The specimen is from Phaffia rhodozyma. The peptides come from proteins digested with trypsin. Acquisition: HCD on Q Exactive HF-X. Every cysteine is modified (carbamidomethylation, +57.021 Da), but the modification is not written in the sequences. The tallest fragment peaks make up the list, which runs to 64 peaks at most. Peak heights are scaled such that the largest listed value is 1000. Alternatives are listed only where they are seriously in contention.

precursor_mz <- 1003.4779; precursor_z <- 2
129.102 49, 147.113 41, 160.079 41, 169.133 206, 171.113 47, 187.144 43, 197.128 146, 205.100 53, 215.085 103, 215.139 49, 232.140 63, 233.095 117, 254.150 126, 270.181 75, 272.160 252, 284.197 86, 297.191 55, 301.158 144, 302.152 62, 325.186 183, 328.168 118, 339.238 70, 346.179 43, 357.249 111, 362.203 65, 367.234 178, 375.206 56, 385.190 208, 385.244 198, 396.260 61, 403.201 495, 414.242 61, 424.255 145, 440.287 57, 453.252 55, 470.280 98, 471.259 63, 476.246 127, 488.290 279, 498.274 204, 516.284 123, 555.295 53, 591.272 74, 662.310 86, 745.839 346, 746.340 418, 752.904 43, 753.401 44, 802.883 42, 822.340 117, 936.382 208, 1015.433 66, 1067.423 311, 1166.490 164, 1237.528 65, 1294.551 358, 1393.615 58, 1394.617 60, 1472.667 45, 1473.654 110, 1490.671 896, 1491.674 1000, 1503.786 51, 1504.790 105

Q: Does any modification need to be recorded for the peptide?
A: No reportable modification.

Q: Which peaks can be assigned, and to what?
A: y(1) (147.113) | y(4) (362.203) | y(5) (476.246) | y(6) (591.272) | y(7) (662.310) | y(8) (822.340) | y(9) (936.382) | y(10) (1067.423) | y(11) (1166.490) | y(12) (1237.528) | y(13) (1294.551) | y(14) (1393.615) | y(15) (1490.671) | y(15)++ (745.839) | b(2) (233.095) | b(3) (346.179) | b(4) (403.201) | b(5) (516.284) | y(1)-H2O (129.102) | y(15)-H2O (1472.667) | y(15)-NH3 (1473.654) | b(2)-H2O (215.085) | b(3)-H2O (328.168) | b(4)-H2O (385.190) | b(5)-H2O (498.274) | a(2) (205.100) | a(4) (375.206) | a(5) (488.290) | PV-CO internal (169.133) | LG internal (171.113) | TL-CO internal (187.144) | PV internal (197.128) | TL internal (215.139) | PVG internal (254.150) | TLG internal (272.160) | LGL internal (284.197) | AVM internal (302.152) | PVGA internal (325.186) | GLPV internal (367.234) | TLGL internal (385.244) | PVGAV internal (424.255) | PVGAVM internal (555.295) | y(15)++ iso1 (746.340) | y(14) iso1 (1394.617) | y(15) iso1 (1491.674)

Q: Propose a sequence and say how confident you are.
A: MTLGLPVGAVMNCADNSGAK
Confidence in the match: secure

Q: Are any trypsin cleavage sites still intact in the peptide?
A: None.

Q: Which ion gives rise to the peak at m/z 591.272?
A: m/z 591.272 represents y(6), namely the last 6 residues (DNSGAK), charge 1+.

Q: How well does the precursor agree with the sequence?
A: Calculated m/z: 1003.4788; error: -0.9 ppm.

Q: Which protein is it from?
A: 60s ribosomal protein l23 (A0A0F7SES1), residues 16 to 35.